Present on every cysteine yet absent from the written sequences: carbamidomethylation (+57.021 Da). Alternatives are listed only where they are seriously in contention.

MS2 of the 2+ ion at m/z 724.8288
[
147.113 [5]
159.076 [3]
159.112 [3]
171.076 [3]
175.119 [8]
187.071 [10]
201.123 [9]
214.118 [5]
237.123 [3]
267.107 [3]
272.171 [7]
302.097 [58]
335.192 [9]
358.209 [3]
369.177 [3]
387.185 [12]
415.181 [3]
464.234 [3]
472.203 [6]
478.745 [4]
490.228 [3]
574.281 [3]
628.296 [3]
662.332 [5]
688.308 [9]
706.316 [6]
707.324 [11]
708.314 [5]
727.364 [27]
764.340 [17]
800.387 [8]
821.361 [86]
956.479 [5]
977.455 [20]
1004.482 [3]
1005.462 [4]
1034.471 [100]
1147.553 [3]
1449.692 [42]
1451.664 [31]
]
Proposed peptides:
#1 ADDLGK(fo)GGNEESTK (0.90)
PTMs: formylation on K6
Formula: C57H93N17O27
Calculated monoisotopic mass: 1447.6427 Da
Share of listed intensity explained: 65%
Bonds covered: 10 of 13
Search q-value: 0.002
Species: Homo sapiens
Neutral mass: 1447.643 Da
Peak identities: 147.113 [y1], 335.192 [y3], 464.234 [y4], 707.324 [y6], 764.340 [y7], 821.361 [y8], 977.455 [y9], 1034.471 [y10], 1147.553 [y11], 574.281 [y11 2+], 187.071 [b2], 302.097 [b3], 415.181 [b4], 472.203 [b5], 628.296 [b6], 159.076 [a2], 387.185 [a4], 214.118 [int(GK(fo))]

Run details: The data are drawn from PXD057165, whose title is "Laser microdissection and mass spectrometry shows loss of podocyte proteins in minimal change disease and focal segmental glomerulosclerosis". The sample originates from Homo sapiens. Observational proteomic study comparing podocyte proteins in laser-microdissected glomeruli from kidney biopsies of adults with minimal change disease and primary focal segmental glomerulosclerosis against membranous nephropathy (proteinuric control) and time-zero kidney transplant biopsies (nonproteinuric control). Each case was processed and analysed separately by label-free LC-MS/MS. Sample details: material: kidney glomeruli (laser-microdissected, FFPE biopsy); clinical group: membranous nephropathy. The peptides result from digestion with trypsin. Tandem mass spectra were obtained on Q Exactive.